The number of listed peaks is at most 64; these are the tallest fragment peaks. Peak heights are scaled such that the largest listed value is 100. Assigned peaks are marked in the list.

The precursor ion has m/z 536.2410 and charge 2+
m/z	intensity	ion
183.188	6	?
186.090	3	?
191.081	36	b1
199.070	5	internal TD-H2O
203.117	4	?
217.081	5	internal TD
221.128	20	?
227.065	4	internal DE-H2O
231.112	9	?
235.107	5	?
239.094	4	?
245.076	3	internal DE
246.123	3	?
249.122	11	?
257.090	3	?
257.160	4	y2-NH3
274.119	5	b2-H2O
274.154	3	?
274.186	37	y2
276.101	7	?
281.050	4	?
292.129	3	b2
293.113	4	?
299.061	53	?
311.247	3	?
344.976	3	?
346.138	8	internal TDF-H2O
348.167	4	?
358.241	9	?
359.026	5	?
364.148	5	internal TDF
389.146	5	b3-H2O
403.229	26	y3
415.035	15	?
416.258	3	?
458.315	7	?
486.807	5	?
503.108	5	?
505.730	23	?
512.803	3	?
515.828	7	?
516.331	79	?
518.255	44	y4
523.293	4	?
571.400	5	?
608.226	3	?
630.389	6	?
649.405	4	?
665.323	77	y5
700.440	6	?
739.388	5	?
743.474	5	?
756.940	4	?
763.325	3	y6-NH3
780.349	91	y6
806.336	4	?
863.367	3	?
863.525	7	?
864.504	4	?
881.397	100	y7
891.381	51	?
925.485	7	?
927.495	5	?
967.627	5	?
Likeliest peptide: [Carbamyl]-FTDFDEVR (0.99)
PTMs: carbamylation on the N-terminus
Formula: C47H66N12O17
Mass error: +0.5 ppm
Backbone bonds with an ion: 6 of 7
Neutral mass: 1070.467 Da
Stretches of unproven order: V7-R8

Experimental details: The sample analysed here came from Homo sapiens. The sample: strain: BT-474; material: cultured breast cancer cells; extract: full proteome, hydrophilic strong anion exchange fractionation; fraction: 20. The peptides come from proteins digested with trypsin. Acquired with HCD fragmentation.